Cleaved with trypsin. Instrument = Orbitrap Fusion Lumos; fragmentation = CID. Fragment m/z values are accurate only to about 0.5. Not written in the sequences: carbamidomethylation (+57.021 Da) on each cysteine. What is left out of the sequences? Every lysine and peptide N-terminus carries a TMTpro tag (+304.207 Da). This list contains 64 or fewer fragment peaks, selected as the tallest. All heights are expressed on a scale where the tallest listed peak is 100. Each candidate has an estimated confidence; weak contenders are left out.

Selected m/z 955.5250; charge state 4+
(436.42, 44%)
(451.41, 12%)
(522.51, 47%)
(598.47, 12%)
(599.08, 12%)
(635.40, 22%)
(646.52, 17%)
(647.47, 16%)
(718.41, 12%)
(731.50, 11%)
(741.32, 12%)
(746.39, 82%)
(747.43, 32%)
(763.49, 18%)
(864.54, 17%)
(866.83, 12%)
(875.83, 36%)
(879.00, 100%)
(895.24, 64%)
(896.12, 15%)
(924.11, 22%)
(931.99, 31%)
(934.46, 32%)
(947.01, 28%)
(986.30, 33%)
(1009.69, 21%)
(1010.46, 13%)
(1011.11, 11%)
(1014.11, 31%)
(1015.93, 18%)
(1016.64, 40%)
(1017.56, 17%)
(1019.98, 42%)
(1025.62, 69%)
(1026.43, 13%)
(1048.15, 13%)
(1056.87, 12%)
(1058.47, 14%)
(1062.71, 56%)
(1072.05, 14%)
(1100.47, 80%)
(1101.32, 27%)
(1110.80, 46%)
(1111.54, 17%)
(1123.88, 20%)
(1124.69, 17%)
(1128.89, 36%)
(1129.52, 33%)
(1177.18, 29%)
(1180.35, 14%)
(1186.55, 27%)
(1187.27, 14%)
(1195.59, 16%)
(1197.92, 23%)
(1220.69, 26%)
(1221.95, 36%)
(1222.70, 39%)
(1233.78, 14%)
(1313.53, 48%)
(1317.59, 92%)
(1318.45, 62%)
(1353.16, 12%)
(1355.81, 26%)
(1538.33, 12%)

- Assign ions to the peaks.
  451.41 [y(1) +K]; 522.51 [y(2) +A]; 635.40 [y(3) +I]; 763.49 [y(4) +Q]; 864.54 [y(5) +T]; 1195.59 [y(8) +PAY]; 598.47 [y(8)^2+]; 731.50 [y(10)^2+ +EH]; 895.24 [y(13)^2+ +PTE]; 1111.54 [y(14)^2+ +K]; 741.32 [y(14)^3+]; 1317.59 [y(18)^2+]; 1025.62 [y(22)^3+]; 1128.89 [y(25)^3+ +PNV]; 436.42 [b(1) +M]; 746.39 [b(4) +PNV]; 1186.55 [b(8)]; 875.83 [b(18)^3+]; 931.99 [b(20)^3+ +PA]; 986.30 [b(21)^3+ +Y]; 1019.98 [b(22)^3+ +T]; 1062.71 [b(23)^3+ +Q]; 1123.88 [b(25)^3+ +IA]; 1009.69 [y(6)-18]; 1058.47 [y(23)^3+ or b(7)]; 747.43 [b(4) M+1]

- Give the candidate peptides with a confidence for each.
  1. MPNVPNTQPAIMKPTEEHPAYTQIAK: 99%